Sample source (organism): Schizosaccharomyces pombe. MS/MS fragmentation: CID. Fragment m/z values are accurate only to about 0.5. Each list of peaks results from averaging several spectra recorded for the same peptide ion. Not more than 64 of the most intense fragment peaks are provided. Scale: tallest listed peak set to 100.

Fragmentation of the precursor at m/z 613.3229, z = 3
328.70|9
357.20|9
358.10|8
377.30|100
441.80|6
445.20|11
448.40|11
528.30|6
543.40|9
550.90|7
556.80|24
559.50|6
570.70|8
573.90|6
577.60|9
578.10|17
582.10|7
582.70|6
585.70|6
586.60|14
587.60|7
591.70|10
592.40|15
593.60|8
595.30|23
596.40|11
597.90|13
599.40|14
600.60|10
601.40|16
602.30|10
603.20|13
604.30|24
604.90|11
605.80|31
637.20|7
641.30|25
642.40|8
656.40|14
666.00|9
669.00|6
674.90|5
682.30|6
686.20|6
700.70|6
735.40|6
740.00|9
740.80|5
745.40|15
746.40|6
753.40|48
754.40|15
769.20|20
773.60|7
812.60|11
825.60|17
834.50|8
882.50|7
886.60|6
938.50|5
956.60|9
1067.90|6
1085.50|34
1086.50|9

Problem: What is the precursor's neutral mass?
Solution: By the relation M = (m/z − 1.00728) × 3, M is 1836.947 Da.

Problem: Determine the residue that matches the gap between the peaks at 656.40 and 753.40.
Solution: gap=97.00; residue=proline (P); residue mass=97.05

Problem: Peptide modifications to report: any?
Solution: Negative.

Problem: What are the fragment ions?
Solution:
656.40	y6
328.70	y6^2
753.40	y7
377.30	y7^2
882.50	y8
441.80	y8^2
599.40	y11^2
812.60	y15^2
528.30	b5
641.30	b6
956.60	b9
1085.50	b10
543.40	b10^2
591.70	b11^2
735.40	y7-H2O
938.50	b9-H2O
642.40	b6 iso1
754.40	y7 iso1
1086.50	b10 iso1

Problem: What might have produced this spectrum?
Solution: TLLEAIDSIEPPARPTD 0.99

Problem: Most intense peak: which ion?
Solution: m/z 377.30 is identified as y7^2, representing the last 7 residues (PPARPTD), charge 2+.